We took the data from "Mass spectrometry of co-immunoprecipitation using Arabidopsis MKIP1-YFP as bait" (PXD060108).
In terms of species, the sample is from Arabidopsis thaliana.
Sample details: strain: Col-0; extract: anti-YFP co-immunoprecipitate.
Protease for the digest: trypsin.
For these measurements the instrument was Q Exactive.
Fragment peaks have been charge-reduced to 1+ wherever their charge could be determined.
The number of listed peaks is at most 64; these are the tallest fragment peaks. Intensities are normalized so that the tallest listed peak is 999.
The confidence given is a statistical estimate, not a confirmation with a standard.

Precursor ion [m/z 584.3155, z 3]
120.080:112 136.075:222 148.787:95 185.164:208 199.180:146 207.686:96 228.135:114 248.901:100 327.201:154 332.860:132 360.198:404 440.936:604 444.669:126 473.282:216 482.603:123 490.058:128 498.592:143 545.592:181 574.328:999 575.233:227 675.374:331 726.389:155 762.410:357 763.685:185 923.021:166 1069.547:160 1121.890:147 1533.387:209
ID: LVNILESGYSTTIGQR
Conf.: 90%
Other candidates: none in contention
Chemical formula: C76H127N21O26
Precursor mass error: -0.8 ppm
Matched intensity: 48%
Backbone bonds with an ion: 6 of 15
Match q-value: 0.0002
Measured neutral mass: 1749.925 Da
Stretches of unproven order: L1-N3, I4-Y9, G14-R16
Peak identities:
imm. Y: 136.075
a2: 185.164
internal NI: 228.135
b3: 327.201
y3: 360.198
y4: 473.282
y5: 574.328
y6: 675.374
y7: 762.410